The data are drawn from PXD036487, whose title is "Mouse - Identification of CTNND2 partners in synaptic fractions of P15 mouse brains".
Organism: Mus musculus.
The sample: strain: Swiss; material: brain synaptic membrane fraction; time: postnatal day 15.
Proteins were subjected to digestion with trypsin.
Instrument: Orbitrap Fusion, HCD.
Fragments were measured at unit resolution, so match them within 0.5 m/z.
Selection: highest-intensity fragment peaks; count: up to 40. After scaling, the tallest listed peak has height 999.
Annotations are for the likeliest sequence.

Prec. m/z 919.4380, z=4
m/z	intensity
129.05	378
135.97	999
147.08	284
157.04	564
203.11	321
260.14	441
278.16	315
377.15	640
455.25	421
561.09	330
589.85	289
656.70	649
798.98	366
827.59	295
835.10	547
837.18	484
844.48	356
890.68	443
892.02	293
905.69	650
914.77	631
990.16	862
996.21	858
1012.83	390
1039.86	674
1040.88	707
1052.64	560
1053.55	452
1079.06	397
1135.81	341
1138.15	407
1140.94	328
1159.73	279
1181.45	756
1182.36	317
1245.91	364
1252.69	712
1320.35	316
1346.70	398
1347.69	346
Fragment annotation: b2 at 129.05, immonium Y at 135.97, y1 at 147.08, y2 at 260.14, b5 at 455.25, b16++ at 827.59, b19++ at 996.21, b20++ at 1052.64
Proposed sequence: AGVKVPTISITSFHSQSSYISSDNDSEFEDADIK (prob. 90%)
Modified residues: none; Chemical formula: C159H244N40O60; Theoretical neutral mass: 3673.7271 Da; Mass error: -1.2 ppm; Share of listed intensity explained: 22%; Bonds covered: 7 of 33; Species: Mus musculus; Measured neutral mass: 3673.723 Da